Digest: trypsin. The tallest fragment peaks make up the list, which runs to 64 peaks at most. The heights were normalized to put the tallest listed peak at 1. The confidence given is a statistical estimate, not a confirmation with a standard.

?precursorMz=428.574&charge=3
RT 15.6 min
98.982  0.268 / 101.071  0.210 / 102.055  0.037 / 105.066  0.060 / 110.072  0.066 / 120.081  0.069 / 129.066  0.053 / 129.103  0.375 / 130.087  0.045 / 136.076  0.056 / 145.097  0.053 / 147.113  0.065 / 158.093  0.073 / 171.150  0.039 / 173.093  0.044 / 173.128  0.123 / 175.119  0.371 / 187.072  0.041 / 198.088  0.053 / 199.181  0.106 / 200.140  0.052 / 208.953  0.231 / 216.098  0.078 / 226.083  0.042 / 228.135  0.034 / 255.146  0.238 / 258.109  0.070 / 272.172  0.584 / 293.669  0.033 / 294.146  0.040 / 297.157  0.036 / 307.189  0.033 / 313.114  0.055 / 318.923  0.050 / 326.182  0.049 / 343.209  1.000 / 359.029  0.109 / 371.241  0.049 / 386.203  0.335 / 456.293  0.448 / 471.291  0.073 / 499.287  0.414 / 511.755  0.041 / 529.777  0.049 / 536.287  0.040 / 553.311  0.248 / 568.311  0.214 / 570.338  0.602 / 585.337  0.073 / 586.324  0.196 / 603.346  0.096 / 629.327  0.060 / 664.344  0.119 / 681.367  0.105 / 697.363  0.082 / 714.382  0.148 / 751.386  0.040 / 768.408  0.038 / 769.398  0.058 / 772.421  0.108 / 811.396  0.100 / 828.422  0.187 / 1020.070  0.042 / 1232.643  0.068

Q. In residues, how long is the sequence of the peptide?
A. 12 amino acid residues.

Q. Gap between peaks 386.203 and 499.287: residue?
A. Between the peaks lies a gap of 113.084, matching leucine or isoleucine (L/I), for which the residue mass is 113.084.

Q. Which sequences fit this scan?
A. {"KGEALSQNLAPR": 0.99}

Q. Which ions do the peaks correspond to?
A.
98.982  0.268 unassigned / 101.071  0.210 imm(Q) / 102.055  0.037 imm(E) / 105.066  0.060 unassigned / 110.072  0.066 unassigned / 120.081  0.069 unassigned / 129.066  0.053 unassigned / 129.103  0.375 unassigned / 130.087  0.045 unassigned / 136.076  0.056 unassigned / 145.097  0.053 unassigned / 147.113  0.065 unassigned / 158.093  0.073 y1-NH3 / 171.150  0.039 unassigned / 173.093  0.044 unassigned / 173.128  0.123 unassigned / 175.119  0.371 y1 / 187.072  0.041 internal-GE / 198.088  0.053 internal-SQ-H2O / 199.181  0.106 unassigned / 200.140  0.052 internal-NL-CO / 208.953  0.231 unassigned / 216.098  0.078 internal-SQ / 226.083  0.042 unassigned / 228.135  0.034 internal-NL / 255.146  0.238 y2-NH3 / 258.109  0.070 internal-GEA / 272.172  0.584 y2 / 293.669  0.033 unassigned / 294.146  0.040 unassigned / 297.157  0.036 b3-H2O / 307.189  0.033 unassigned / 313.114  0.055 unassigned / 318.923  0.050 unassigned / 326.182  0.049 y3-NH3 / 343.209  1.000 y3 / 359.029  0.109 unassigned / 371.241  0.049 unassigned / 386.203  0.335 b4 / 456.293  0.448 y4 / 471.291  0.073 a5 / 499.287  0.414 b5 / 511.755  0.041 unassigned / 529.777  0.049 unassigned / 536.287  0.040 unassigned / 553.311  0.248 y5-NH3 / 568.311  0.214 b6-H2O / 570.338  0.602 y5 / 585.337  0.073 unassigned / 586.324  0.196 b6 / 603.346  0.096 unassigned / 629.327  0.060 unassigned / 664.344  0.119 unassigned / 681.367  0.105 y6-NH3 / 697.363  0.082 unassigned / 714.382  0.148 b7 / 751.386  0.040 unassigned / 768.408  0.038 y7-NH3 / 769.398  0.058 unassigned / 772.421  0.108 unassigned / 811.396  0.100 b8-NH3 / 828.422  0.187 b8 / 1020.070  0.042 unassigned / 1232.643  0.068 unassigned

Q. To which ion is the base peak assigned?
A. m/z 343.209 is due to y3, that is, the last 3 residues (APR), charge 1+.

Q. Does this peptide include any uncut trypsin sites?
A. 1, located after K1.

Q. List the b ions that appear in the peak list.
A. b4, b5, b6, b7 and b8.

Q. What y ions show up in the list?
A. y1, y2, y3, y4 and y5.